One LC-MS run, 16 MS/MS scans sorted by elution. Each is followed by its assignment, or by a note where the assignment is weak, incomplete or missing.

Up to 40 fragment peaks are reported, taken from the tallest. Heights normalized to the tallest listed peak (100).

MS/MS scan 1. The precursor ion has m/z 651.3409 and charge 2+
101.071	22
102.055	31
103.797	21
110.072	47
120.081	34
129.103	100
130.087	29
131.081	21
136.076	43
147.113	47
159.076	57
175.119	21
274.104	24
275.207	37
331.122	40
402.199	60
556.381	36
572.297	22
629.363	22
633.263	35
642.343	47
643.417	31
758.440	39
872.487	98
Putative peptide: TGDGVNDSPALKK
Match probability: 99%
Mods: none | Theoretical neutral mass: 1300.6623 Da | Cleavage: one end was not made by the enzyme
Matched peaks:
- 129.103: y1-H2O+
- 872.487: y8+
- 159.076: b2+
- 147.113: y1+
- 331.122: b4+
- 758.440: y7+
- 275.207: y2+
- 556.381: y5+
- 643.417: y6+
- 130.087: y1-NH3+
- 274.104: b3+
- 572.297: y11++
- 131.081: a2+

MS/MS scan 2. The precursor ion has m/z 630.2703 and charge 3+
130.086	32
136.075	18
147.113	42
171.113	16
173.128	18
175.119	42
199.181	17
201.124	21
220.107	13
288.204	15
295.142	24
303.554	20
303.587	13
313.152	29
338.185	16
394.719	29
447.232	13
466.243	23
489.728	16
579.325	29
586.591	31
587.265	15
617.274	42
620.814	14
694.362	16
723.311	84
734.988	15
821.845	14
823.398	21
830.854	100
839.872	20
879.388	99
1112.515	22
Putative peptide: MPSQPDVSSDEDIQYR, carrying a sodium ion in place of a proton (+21.982 Da) at an undetermined site
Match probability: 90%
Matched peaks:
- 830.854: y14++
- 879.388: y15++
- 723.311: y12++
- 175.119: y1+
- 617.274: y10++
- 586.591: y15+++
- 313.152: int(PSQ)
- 579.325: y4+
- 295.142: int(PSQ-H2O)
- 466.243: y3+
- 823.398: y6+
- 136.075: immonium Y
- 694.362: y5+
- 338.185: y2+
- 821.845: y14-H2O++

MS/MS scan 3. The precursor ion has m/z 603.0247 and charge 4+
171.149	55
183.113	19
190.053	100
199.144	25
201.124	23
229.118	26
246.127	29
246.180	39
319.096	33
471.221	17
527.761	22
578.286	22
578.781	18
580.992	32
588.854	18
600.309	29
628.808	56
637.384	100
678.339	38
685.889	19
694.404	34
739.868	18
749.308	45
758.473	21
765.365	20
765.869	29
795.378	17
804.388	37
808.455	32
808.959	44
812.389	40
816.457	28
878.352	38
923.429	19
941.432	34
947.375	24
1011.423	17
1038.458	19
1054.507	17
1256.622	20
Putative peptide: KNEDDFEC(pam)VTTLEGHENEVK with an M+2 precursor
Match probability: 90%
Mods: propionamide on C8 | Theoretical neutral mass: 2406.0645 Da
Matched peaks:
- 628.808: y11++
- 749.308: b6+
- 812.389: y7+
- 246.180: y2+
- 678.339: y12++
- 878.352: b7+
- 941.432: y8+
- 765.869: y13++ iso1
- 527.761: y9++
- 578.286: y10++
- 765.365: y13++
- 1256.622: y11+
- 923.429: y8-H2O+
- 1054.507: y9+
- 471.221: y8++

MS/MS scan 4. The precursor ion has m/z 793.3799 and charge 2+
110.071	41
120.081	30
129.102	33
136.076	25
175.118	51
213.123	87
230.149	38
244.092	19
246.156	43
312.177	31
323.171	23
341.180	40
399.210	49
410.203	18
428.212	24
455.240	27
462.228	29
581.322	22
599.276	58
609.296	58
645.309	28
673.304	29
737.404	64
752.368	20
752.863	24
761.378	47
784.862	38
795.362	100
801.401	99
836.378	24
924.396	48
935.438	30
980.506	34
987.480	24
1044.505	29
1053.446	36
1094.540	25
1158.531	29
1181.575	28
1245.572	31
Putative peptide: (fo)-LAQSNGWGVM(ox)VSHR
Match probability: 90%
Mods: formylation on the N-terminus and oxidation on M10 | Theoretical neutral mass: 1584.7467 Da
Matched peaks:
- 801.401: y7+
- 213.123: b2+
- 737.404: y7-CH4SO+
- 599.276: b6+
- 175.118: y1+
- 399.210: y3+
- 761.378: parent-CH4SO++
- 110.071: immonium H
- 341.180: b3+
- 784.862: parent-NH3++
- 980.506: y9-CH4SO+
- 1245.572: y11+
- 312.177: y2+
- 1044.505: y9+
- 1158.531: y10+
- 1181.575: y11-CH4SO+
- 645.309: y5+
- 1094.540: y10-CH4SO+
- 428.212: b4+
- 987.480: y8+
- 323.171: b3-H2O+
- 410.203: b4-H2O+

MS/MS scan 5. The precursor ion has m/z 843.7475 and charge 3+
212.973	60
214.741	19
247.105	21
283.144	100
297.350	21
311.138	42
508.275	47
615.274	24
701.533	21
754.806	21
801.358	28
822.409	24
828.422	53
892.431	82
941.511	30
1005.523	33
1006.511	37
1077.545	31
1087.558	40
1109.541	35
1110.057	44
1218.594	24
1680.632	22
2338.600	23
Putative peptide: YFSDNQLQEGKNVIGLQM(ox)GTNR with an M+1 precursor
Match probability: 60%
Other contenders: none of these, probability 40%
Matched peaks:
- 283.144: a2+
- 892.431: y8+
- 311.138: b2+
- 1087.558: y10-NH3+
- 1109.541: y20++
- 1005.523: y9+
- 1077.545: y20-CH4SO++
- 941.511: y9-CH4SO+
- 822.409: y15-NH3++

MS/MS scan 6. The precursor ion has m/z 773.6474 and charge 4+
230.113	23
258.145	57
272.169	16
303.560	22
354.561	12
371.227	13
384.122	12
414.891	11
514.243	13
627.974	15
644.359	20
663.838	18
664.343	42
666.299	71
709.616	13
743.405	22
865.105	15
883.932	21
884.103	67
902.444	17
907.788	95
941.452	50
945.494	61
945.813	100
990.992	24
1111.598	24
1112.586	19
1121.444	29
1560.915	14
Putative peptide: SGLLAGDRLVEVN(deam)GENVEKETHQQVVNR
Match probability: 85%
Other contenders: none of these, probability 15%
Mods: deamidation on N13 | Theoretical neutral mass: 3090.5694 Da
Matched peaks:
- 907.788: y24+++
- 884.103: y23+++
- 945.494: y25+++
- 258.145: b3+
- 941.452: y16++
- 1111.598: b11+
- 990.992: y17++
- 743.405: y6+
- 883.932: y15++
- 627.974: y16+++
- 865.105: y22+++
- 371.227: b4+

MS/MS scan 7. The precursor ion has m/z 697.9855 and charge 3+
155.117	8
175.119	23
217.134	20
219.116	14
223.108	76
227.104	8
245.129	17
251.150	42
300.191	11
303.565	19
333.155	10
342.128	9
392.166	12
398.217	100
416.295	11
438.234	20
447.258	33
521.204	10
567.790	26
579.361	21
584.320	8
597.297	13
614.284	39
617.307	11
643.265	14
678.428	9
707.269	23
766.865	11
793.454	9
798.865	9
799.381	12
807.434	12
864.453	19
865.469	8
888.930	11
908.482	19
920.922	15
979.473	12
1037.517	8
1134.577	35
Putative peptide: SYPFM(ox)EGEPEDDVYLKR with an M+1 precursor
Match probability: 99%
Mods: oxidation on M5 | Theoretical neutral mass: 2089.9303 Da
Matched peaks:
- 223.108: a2+
- 614.284: y15+++
- 1134.577: y9+
- 567.790: y9++
- 175.119: y1+
- 707.269: int(PFM(ox)EGE)
- 579.361: y4+
- 908.482: y7+
- 920.922: y15++
- 416.295: y3+
- 766.865: y13-CH4SO++
- 521.204: int(PFM(ox)E)
- 798.865: y13++
- 342.128: int(PED)
- 678.428: y5+
- 793.454: y6+
- 1037.517: y8+

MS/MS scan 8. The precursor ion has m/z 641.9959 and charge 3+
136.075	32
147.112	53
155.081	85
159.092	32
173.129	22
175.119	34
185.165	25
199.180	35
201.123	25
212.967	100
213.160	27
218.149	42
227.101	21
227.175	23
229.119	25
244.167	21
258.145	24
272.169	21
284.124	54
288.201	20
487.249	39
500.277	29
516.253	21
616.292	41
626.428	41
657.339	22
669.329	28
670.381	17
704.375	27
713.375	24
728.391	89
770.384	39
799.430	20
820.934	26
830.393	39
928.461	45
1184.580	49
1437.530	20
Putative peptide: GPEVDLKGPSLDVEGPDAK with an M+1 precursor
Match probability: 99%
Mods: none | Theoretical neutral mass: 1921.9633 Da
Matched peaks:
- 155.081: b2+
- 284.124: b3+
- 147.112: y1+
- 1184.580: y12+
- 218.149: y2+
- 616.292: y6+
- 487.249: y5+
- 830.393: y8+
- 704.375: y14-H2O++
- 201.123: y2-NH3+
- 713.375: y14++

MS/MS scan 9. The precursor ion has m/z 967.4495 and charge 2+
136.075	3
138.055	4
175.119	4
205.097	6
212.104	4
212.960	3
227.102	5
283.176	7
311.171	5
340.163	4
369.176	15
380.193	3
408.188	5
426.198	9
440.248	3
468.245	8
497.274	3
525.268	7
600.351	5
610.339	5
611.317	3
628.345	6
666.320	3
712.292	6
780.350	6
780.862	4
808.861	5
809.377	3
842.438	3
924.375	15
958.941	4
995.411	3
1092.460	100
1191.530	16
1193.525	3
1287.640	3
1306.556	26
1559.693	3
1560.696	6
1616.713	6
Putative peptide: GFIGPGVDVPAPDM(diox)STGER
Match probability: 85%
Other contenders: none of these, probability 15%
Mods: dioxidation on M14 | Theoretical neutral mass: 1932.8887 Da
Matched peaks:
- 1092.460: y10+
- 1306.556: y12+
- 1191.530: y11+
- 924.375: y8+
- 369.176: int(PGVD)
- 468.245: int(PGVDV)
- 780.350: y15++
- 1560.696: y15+ iso1
- 628.345: b7+
- 205.097: b2+
- 712.292: y6+
- 1616.713: y16+
- 311.171: int(GPGV)
- 808.861: y16++
- 610.339: b7-H2O+
- 600.351: a7+
- 212.104: int(GPG)
- 175.119: y1+
- 958.941: parent-NH3++
- 1559.693: y15+
- 995.411: y9+
- 842.438: b9+

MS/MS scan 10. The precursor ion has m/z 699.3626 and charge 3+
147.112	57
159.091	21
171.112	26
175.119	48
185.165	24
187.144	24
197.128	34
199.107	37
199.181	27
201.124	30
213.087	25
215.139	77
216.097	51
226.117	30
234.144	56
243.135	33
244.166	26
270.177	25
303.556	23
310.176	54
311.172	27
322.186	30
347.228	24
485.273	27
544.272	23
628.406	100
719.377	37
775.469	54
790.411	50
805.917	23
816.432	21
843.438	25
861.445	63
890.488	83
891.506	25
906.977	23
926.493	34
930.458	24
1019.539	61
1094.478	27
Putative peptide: NKIESFAASQEDFPALLSK with an M+1 precursor
Match probability: 99%
Mods: none | Theoretical neutral mass: 2094.0633 Da
Matched peaks:
- 628.406: y6+
- 890.488: y8+
- 861.445: b8+
- 1019.539: y9+
- 147.112: y1+
- 234.144: y2+
- 775.469: y7+
- 216.097: int(SQ)
- 790.411: b7+
- 719.377: b6+
- 243.135: b4++
- 226.117: b2-NH3+
- 201.124: int(LS)
- 485.273: b4+
- 843.438: b8-H2O+
- 347.228: y3+
- 930.458: b9-H2O+
- 805.917: y15++

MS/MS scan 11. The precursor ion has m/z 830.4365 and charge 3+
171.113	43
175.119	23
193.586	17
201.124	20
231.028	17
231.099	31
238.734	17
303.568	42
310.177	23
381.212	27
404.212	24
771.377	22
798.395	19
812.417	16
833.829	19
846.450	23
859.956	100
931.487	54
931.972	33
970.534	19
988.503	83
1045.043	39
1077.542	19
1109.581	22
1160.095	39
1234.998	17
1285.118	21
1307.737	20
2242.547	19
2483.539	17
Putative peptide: AVTELNE(me)PLSNEDRNLLSVAYK
Match probability: 40%
Other contenders: none of these, probability 60%
Matched peaks:
- 859.956: y15++
- 988.503: y17++
- 931.487: y16++
- 171.113: b2+
- 1045.043: y18++
- 1160.095: y20++
- 231.099: int(TE)
- 381.212: y3+
- 310.177: y2+
- 1109.581: y19++
- 771.377: b7+
- 201.124: int(VT)

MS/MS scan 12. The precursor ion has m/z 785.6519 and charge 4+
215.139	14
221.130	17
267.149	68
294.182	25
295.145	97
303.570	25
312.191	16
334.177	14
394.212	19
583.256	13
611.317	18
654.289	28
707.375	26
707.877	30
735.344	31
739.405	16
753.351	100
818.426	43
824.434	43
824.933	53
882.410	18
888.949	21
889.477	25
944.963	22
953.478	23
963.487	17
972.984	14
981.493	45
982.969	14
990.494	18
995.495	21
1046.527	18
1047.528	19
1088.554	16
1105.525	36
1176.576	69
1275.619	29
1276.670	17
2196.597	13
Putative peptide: THTQDAVPLTLGQEFSGYVQQVKYATTR with an M+1 precursor
Match probability: 90%
Mods: none | Theoretical neutral mass: 3137.5782 Da
Matched peaks:
- 753.351: b7+
- 824.933: y14++ iso1
- 981.493: y17++
- 824.434: y14++
- 735.344: b7-H2O+
- 707.877: y12++ iso1
- 654.289: b6+
- 707.375: y12++
- 294.182: int(PLT-H2O)
- 888.949: y15++
- 1047.528: b10-NH3+
- 611.317: y5+
- 1046.527: b10-H2O+
- 963.487: b9+
- 739.405: y6+
- 312.191: int(PLT)
- 1088.554: y19++
- 972.984: y17-NH3++
- 583.256: b5+

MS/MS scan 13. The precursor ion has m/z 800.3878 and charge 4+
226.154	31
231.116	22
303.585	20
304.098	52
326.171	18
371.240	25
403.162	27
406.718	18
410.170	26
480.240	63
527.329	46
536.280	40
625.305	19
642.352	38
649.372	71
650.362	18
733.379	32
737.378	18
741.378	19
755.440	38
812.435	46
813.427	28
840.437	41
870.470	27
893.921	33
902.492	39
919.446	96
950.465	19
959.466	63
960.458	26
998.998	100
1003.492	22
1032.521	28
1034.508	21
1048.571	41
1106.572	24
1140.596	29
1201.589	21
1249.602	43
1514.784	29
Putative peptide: HGLEVIYM(ox)IEPIDEYC(pam)VQQLKEFEGK with an M+1 precursor
Match probability: 90%
Mods: oxidation on M8 and propionamide on C16 | Theoretical neutral mass: 3196.5461 Da
Matched peaks:
- 998.998: y16++
- 649.372: b6+
- 959.466: b8+
- 480.240: y4+
- 812.435: b7+
- 536.280: b5+
- 893.921: y14++
- 1106.572: y9+
- 1201.589: b10+
- 950.465: y15++
- 326.171: int(PID)
- 737.378: y6+
- 406.718: b7++

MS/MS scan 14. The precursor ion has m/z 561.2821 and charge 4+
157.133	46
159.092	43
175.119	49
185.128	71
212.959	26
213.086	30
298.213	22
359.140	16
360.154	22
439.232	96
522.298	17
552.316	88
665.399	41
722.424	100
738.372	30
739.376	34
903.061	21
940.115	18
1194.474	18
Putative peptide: IAIPDFGTGAM(ox)ENWGLITYR with an M+1 precursor
Match probability: 70%
Other contenders: IAIPDFGTGAMENW(ox)GLITYR with an M+1 precursor, probability 15%
The doubt is over which residue is modified.
Matched peaks (top candidate):
- 722.424: y6+
- 439.232: y3+
- 552.316: y4+
- 185.128: b2+
- 175.119: y1+
- 157.133: a2+
- 159.092: immonium W
- 665.399: y5+
- 213.086: int(PD)
- 298.213: b3+
- 360.154: int(PDF)

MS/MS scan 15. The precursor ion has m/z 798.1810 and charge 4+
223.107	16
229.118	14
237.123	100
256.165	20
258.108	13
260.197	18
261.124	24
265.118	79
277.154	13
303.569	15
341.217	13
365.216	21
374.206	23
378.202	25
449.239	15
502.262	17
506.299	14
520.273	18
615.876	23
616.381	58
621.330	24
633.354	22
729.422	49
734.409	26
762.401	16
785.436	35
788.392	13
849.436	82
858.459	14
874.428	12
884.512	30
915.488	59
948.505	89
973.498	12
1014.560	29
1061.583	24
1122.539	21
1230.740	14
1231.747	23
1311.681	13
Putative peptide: TYLAALETLDNGKPYIISYLVDLDM(ox)VLK with an M+2 precursor
Match probability: 90%
Other contenders: TYLAALETLDN(deam)GKPYIISYLVDLDM(ox)VLK with an M+1 precursor, probability 10%
Either deamidation, or the instrument picked a heavier isotope.
Mods: oxidation on M25 | Theoretical neutral mass: 3186.6774 Da
Matched peaks (top candidate):
- 237.123: a2+
- 948.505: y8+
- 849.436: y7+
- 265.118: b2+
- 785.436: y7-CH4SO+
- 884.512: y8-CH4SO+
- 734.409: y6+
- 378.202: b3+
- 1061.583: y9+
- 621.330: y5+
- 261.124: int(PY)
- 374.206: int(PYI)
- 633.354: b6+
- 256.165: int(LAA)
- 260.197: y2+
- 520.273: b5+
- 502.262: b5-H2O+
- 762.401: b7+
- 449.239: b4+
- 506.299: y4+
- 229.118: int(LD)
- 1311.681: y11+
- 277.154: int(YL)

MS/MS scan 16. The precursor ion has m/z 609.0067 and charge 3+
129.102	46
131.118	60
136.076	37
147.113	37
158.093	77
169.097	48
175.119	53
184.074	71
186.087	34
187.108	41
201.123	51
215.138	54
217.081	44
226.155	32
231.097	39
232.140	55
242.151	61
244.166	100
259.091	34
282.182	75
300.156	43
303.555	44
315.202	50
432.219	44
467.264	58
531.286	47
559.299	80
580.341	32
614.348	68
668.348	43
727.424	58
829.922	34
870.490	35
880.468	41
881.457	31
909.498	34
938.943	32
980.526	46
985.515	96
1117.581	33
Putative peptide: NAPAIIFIDE(me)LDAIAPK
Match probability: 90%
Mods: methylation on E10 | Theoretical neutral mass: 1824.0033 Da
Matched peaks:
- 244.166: y2+
- 985.515: y9+
- 158.093: a2+
- 282.182: int(PAI)
- 614.348: y6+
- 467.264: b5+
- 727.424: b7+
- 315.202: y3+
- 129.102: y1-H2O+
- 300.156: int(LDA)
- 147.113: y1+
- 870.490: y8+
- 186.087: b2+
- 226.155: y2-H2O+
- 580.341: b6+

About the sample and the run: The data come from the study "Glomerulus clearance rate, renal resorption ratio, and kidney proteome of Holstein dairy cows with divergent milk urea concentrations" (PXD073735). The sample originates from Bos taurus. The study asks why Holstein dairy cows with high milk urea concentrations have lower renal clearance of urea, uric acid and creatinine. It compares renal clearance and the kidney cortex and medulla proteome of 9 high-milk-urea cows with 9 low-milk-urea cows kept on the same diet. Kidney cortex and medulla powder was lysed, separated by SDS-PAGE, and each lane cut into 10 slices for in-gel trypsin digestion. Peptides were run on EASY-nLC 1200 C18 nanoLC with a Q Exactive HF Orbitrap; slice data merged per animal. The protease here was trypsin. Spectra were acquired on Q Exactive HF.